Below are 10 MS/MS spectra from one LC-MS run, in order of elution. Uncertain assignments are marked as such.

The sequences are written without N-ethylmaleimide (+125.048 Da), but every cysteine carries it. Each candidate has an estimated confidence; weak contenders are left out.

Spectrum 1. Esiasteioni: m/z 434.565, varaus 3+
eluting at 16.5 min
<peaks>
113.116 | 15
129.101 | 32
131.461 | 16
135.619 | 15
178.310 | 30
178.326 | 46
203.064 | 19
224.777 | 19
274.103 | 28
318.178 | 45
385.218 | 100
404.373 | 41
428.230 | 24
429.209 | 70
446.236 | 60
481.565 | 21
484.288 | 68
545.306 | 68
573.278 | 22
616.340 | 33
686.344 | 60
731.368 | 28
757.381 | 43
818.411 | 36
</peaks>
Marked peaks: 318.178 = y3, 446.236 = y4, 545.306 = y5, 616.340 = y6, 731.368 = y7, 818.411 = y8, 385.218 = b5, 484.288 = b6, 686.344 = b8, 757.381 = b9, 129.101 = y1-H2O, 429.209 = y4-NH3, 274.103 = SDA internal
Putative peptide: KGGAAVSDAVQNGK - 99%
Calculated monoisotopic mass: 1300.6735 Da; Explained intensity: 71%; Backbone bonds with an ion: 7 of 13; Protein's organism: Rhodotorula toruloides; Precursor neutral mass: 1300.673 Da

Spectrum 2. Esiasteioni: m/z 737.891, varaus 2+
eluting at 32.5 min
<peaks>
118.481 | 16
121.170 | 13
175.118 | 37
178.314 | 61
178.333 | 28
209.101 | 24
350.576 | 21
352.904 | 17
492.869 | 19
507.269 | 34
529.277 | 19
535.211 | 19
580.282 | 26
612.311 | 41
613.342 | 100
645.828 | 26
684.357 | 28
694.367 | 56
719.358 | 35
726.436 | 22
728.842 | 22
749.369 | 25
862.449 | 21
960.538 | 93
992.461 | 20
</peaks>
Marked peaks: 175.118 = y1, 613.342 = y6, 726.436 = y7, 960.538 = y9, 645.828 = y12++, 612.311 = b6, 749.369 = b7, 862.449 = b8
Putative peptide: LASDQPHLPAQAAR - 90%
Calculated monoisotopic mass: 1473.7688 Da; Explained intensity: 45%; Backbone bonds with an ion: 6 of 13; Precursor neutral mass: 1473.767 Da

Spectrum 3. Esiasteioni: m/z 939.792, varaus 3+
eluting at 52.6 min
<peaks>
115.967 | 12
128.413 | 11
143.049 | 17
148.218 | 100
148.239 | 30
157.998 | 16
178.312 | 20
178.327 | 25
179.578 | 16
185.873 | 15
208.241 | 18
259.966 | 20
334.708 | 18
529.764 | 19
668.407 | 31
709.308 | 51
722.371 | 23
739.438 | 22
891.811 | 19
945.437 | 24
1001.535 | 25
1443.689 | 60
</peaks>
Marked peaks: 668.407 = y6, 334.708 = y6++, 739.438 = y7, 1001.535 = y9, 1443.689 = y13, 722.371 = y13++, 945.437 = b9, 529.764 = b10++
Putative peptide: RQPTSSSSNIAASSPSEEFDAPVTPVR - 60%
Precursor neutral mass: 2816.354 Da

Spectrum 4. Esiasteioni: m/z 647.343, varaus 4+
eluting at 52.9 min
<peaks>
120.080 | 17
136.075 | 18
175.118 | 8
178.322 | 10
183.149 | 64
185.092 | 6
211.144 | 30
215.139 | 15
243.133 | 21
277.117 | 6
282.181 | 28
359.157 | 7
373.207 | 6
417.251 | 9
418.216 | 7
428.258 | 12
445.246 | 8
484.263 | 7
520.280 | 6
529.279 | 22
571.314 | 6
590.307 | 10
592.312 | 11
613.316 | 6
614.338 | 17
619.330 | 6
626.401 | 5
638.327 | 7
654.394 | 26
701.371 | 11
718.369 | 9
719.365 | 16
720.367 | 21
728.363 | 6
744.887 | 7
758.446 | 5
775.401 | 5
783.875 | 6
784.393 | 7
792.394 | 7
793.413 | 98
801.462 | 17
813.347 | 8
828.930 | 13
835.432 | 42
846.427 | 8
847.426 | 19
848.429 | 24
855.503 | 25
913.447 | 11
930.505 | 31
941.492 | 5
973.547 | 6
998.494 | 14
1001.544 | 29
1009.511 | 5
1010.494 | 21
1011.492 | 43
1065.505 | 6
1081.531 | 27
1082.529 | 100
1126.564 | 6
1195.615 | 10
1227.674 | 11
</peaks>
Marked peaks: 758.446 = y7, 855.503 = y8, 428.258 = y8++, 1227.674 = y12, 614.338 = y12++, 701.371 = y14++, 744.887 = y15++, 793.413 = y16++, 529.279 = y16+++, 828.930 = y17++, 654.394 = b6, 801.462 = b7, 930.505 = b8, 1001.544 = b9, 120.080 = b2-NH3++, 720.367 = b14-NH3++, 626.401 = a6, 973.547 = a9, 359.157 = PSSS internal
Putative peptide: VRDLGLFEAPSSSPSSTPSTAVRPK - 90%
Calculated monoisotopic mass: 2585.3449 Da; Explained intensity: 35%; Backbone bonds with an ion: 9 of 24; Precursor neutral mass: 2585.343 Da

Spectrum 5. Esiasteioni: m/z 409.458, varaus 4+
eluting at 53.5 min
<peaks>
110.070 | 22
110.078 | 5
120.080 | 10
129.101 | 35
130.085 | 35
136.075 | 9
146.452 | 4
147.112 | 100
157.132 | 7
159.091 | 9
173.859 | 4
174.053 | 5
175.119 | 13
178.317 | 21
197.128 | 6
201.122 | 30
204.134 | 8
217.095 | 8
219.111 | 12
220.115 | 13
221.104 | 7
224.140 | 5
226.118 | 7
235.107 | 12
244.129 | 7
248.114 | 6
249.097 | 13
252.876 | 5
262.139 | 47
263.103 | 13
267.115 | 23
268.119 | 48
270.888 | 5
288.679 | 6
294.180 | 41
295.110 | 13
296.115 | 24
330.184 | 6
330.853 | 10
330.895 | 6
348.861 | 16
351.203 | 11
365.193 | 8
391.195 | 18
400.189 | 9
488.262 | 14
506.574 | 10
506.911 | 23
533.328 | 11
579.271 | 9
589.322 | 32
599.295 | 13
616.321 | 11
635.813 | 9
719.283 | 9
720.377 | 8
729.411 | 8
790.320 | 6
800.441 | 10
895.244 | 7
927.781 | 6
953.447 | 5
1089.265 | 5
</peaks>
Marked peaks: 147.112 = y1, 204.134 = y2, 351.203 = y3, 488.262 = y4, 616.321 = y5, 729.411 = y6, 800.441 = y7, 579.271 = y9++, 635.813 = y10++, 365.193 = b3, 129.101 = y1-H2O, 130.085 = y1-NH3, 599.295 = y5-NH3, 110.070 = imm(H), 120.080 = imm(F)
Putative peptide: VQHLCEALQHFGK - 99%
Calculated monoisotopic mass: 1633.8035 Da; Explained intensity: 33%; Backbone bonds with an ion: 9 of 12; Precursor neutral mass: 1633.803 Da

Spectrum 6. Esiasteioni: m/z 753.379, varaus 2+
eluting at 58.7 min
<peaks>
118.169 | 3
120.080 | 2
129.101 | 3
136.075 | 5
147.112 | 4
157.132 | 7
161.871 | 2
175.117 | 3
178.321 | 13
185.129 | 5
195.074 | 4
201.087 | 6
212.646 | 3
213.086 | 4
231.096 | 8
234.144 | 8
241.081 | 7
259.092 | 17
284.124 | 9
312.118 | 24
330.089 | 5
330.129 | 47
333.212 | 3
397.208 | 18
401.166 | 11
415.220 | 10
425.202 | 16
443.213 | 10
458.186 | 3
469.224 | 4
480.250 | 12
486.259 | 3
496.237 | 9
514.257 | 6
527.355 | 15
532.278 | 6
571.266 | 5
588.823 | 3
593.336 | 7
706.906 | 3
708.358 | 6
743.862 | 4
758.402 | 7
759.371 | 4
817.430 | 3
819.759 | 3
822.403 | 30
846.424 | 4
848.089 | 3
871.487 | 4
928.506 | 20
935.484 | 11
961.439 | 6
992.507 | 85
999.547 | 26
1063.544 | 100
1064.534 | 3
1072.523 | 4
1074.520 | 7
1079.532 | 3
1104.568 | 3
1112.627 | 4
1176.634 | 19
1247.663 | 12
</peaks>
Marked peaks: 147.112 = y1, 234.144 = y2, 333.212 = y3, 480.250 = y4, 593.336 = y5, 708.358 = y6, 822.403 = y7, 935.484 = y8, 992.507 = y9, 1063.544 = y10, 532.278 = y10++, 1176.634 = y11, 588.823 = y11++, 1247.663 = y12, 259.092 = b2, 330.129 = b3, 443.213 = b4, 514.257 = b5, 571.266 = b6, 129.101 = y1-H2O, 758.402 = y7-CH4SO, 871.487 = y8-CH4SO, 928.506 = y9-CH4SO, 999.547 = y10-CH4SO, 1112.627 = y11-CH4SO, 241.081 = b2-H2O, 312.118 = b3-H2O, 425.202 = b4-H2O, 496.237 = b5-H2O, 231.096 = a2, 415.220 = a4, 486.259 = a5, 157.132 = AI-CO internal, 185.129 = AI internal, 201.087 = EA internal
Putative peptide: EEAIAGLNDIM[+15.9949]VSK - 99%
Calculated monoisotopic mass: 1504.7443 Da; Explained intensity: 78%; Backbone bonds with an ion: 12 of 13; Precursor neutral mass: 1504.743 Da

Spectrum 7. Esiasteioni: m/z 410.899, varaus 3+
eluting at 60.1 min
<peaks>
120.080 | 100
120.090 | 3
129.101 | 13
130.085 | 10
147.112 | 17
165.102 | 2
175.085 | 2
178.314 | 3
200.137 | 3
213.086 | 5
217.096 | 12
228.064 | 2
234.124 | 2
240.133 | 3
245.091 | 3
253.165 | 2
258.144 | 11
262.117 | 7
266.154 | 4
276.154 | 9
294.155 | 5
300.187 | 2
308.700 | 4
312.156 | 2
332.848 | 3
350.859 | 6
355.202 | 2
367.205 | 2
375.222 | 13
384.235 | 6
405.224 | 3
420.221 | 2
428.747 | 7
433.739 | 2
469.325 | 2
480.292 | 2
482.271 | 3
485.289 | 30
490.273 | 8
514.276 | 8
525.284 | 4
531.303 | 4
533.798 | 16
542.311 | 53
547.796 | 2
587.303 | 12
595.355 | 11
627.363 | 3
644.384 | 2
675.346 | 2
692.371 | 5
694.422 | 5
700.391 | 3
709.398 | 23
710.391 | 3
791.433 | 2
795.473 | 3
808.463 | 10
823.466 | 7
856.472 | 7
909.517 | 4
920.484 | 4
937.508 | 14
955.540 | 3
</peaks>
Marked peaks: 147.112 = y1, 276.154 = y2, 375.222 = y3, 587.303 = y5, 294.155 = y5++, 700.391 = y6, 428.747 = y7++, 485.289 = y8++, 542.311 = y9++, 262.117 = b2, 531.303 = b4, 266.154 = b4++, 644.384 = b5, 856.472 = b7, 955.540 = b8, 129.101 = y1-H2O, 130.085 = y1-NH3, 258.144 = y2-H2O, 245.091 = b2-NH3, 514.276 = b4-NH3, 627.363 = b5-NH3, 420.221 = b7-NH3++, 937.508 = b8-H2O, 234.124 = a2, 405.224 = precursor-NH3+++, 213.086 = PD internal, 312.156 = PDV internal, 384.235 = NIR internal, 482.271 = RLPD internal, 120.080 = imm(F)
Putative peptide: FNIRLPDVEK - 99%
Calculated monoisotopic mass: 1229.6768 Da; Explained intensity: 69%; Backbone bonds with an ion: 8 of 9; Protein's organism: Rhodotorula toruloides; Precursor neutral mass: 1229.675 Da

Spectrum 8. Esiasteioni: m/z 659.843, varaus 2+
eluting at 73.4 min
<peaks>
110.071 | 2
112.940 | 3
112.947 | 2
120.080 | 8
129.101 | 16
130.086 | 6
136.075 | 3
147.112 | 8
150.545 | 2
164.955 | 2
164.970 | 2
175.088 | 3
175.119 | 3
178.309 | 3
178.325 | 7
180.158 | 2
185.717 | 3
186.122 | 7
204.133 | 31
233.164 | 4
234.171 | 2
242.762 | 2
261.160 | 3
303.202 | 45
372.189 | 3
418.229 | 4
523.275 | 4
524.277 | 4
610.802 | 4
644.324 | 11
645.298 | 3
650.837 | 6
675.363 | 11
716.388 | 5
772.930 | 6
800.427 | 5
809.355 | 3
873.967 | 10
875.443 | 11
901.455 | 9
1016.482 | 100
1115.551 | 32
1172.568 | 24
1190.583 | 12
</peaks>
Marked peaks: 147.112 = y1, 204.133 = y2, 303.202 = y3, 418.229 = y4, 644.324 = y6, 800.427 = y7, 372.189 = b3, 675.363 = b5, 901.455 = b7, 1016.482 = b8, 1115.551 = b9, 1172.568 = b10, 129.101 = y1-H2O, 130.086 = y1-NH3, 186.122 = y2-H2O, 650.837 = precursor-H2O++, 233.164 = FL-CO internal, 261.160 = FL internal, 120.080 = imm(F)
Putative peptide: [-17.0265]-QFLFRPEDVGK - 99%
Calculated monoisotopic mass: 1317.6717 Da; Explained intensity: 76%; Backbone bonds with an ion: 7 of 10; Precursor neutral mass: 1317.671 Da

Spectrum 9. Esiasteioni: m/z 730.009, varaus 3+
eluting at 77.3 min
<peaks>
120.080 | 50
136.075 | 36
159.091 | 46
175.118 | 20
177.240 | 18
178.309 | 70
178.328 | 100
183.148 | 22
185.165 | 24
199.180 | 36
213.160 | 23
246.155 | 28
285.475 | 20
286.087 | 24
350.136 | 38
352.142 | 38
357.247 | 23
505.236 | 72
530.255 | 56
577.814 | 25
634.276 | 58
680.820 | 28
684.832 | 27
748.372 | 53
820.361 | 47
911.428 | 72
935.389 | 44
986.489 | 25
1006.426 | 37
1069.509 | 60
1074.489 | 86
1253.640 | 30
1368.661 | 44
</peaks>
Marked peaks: 175.118 = y1, 246.155 = y2, 505.236 = y5, 634.276 = y6, 820.361 = y7, 935.389 = y8, 1006.426 = y9, 1069.509 = b9, 1253.640 = b11, 1368.661 = b12, 684.832 = b12++, 159.091 = imm(W)
Putative peptide: WGTLTHELMIADWEGSDAR - 90%
Calculated monoisotopic mass: 2187.0055 Da; Explained intensity: 37%; Backbone bonds with an ion: 8 of 18; Protein's organism: Rhodotorula toruloides; Precursor neutral mass: 2187.005 Da

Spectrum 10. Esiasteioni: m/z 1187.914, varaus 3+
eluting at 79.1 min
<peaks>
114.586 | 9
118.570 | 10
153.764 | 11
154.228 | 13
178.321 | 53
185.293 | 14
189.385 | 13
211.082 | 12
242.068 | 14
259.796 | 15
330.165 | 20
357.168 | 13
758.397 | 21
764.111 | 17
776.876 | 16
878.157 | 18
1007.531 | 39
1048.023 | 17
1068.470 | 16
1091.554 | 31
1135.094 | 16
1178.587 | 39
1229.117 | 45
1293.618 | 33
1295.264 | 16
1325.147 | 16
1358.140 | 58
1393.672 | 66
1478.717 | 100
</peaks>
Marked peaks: 1007.531 = y10, 1048.023 = y22++, 1091.554 = y23++, 1178.587 = y25++, 1229.117 = y26++, 1358.140 = y28++, 1393.672 = y29++, 1478.717 = y31++, 330.165 = b3, 1293.618 = b12, 758.397 = b7-H2O
Putative peptide: TLDYLGLAEETSSSGGGTNESLLTSAPLHASGVNGR - 90%
Calculated monoisotopic mass: 3560.7231 Da; Explained intensity: 62%; Backbone bonds with an ion: 10 of 35; Precursor neutral mass: 3560.720 Da

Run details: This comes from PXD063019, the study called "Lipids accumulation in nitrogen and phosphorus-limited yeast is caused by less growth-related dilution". Organisms in this study: Yarrowia lipolytica and Rhodotorula toruloides. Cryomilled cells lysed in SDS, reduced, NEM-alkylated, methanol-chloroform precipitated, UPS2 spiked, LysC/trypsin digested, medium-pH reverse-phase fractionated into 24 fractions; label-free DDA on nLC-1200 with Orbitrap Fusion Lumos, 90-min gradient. Sample details: strain: IFO0880; material: cells; method: label-free data-dependent acquisition, Orbitrap Fusion Lumos. Digestion was done with trypsin. Fragmented using HCD.